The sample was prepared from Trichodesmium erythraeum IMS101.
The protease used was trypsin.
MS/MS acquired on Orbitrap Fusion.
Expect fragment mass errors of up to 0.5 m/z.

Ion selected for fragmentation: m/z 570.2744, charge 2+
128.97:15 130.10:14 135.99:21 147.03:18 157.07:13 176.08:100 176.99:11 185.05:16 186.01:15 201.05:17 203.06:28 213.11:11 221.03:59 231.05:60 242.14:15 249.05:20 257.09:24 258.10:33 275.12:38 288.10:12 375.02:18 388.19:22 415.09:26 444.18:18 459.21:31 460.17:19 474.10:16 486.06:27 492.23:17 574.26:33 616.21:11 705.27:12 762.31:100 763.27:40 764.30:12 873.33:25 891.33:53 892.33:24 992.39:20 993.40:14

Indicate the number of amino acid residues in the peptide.
A total of 10 residues.

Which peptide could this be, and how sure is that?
{"FTEGMDALQK": 0.99}

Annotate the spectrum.
y1 +K 147.03
y2 +Q 275.12
y3 +L 388.19
y4 +A 459.21
y5 +D 574.26
y5^2 288.10
y6 +M 705.27
y7 +G 762.31
y8 +E 891.33
y9 +T 992.39
b2 +FT 249.05
b9 993.40
y2-18 257.09
y2-17 258.10
y8-18 873.33
b2-18 231.05
a2 221.03
y7 isotope 763.27
y8 isotope 892.33

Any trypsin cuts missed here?
Missed sites: 0.

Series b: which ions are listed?
b2 and b9.

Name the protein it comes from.
Beta-ketoacyl synthase (Tery_3819, Q10Y11), residues 804 to 813.

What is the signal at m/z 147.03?
m/z 147.03 represents y1, namely the last residue (K), charge 1+.